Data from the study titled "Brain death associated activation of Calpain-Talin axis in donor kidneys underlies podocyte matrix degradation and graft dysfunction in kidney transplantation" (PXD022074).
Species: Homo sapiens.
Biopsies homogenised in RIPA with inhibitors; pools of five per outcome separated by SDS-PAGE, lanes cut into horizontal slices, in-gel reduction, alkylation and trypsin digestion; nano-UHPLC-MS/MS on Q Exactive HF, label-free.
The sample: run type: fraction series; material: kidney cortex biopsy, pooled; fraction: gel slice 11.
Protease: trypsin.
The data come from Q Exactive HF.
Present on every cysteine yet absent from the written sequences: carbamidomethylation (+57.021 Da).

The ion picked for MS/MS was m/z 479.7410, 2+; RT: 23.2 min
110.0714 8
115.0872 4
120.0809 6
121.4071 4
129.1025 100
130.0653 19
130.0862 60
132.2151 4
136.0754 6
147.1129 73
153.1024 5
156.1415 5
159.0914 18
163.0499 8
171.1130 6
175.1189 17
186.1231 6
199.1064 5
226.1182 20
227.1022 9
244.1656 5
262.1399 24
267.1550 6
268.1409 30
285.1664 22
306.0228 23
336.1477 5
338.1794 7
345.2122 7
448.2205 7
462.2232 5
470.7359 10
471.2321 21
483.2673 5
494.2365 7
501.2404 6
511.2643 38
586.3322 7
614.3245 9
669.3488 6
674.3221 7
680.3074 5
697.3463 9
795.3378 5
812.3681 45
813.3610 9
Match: QRPEWDK
Assignment confidence: high
Alternative assignments: none found
Modifications: none | Calculated mass: 957.4668 Da | Matched intensity: 72% | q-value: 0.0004 | Protein match: Acyl-coenzyme A thioesterase 11 (ACOT11, Q8WXI4) | Protein positions: 448-454 | Taxon: Homo sapiens | Precursor neutral mass: 957.467 Da | Stretches of unproven order: Q1-R2, P3-E4
Fragment ions:
129.1025,y1-H2O
130.0862,y1-NH3
147.1129,y1
159.0914,Imm-W
199.1064,int. PE-CO
227.1022,int. PE
262.1399,y2
267.1550,b2-H2O
268.1409,b2-NH3
285.1664,b2
448.2205,y3
470.7359,prec-H2O^2
471.2321,prec-NH3^2
483.2673,a4
494.2365,b4-NH3
511.2643,b4
669.3488,a5
674.3221,y5
680.3074,b5-NH3
697.3463,b5
795.3378,b6-NH3
812.3681,b6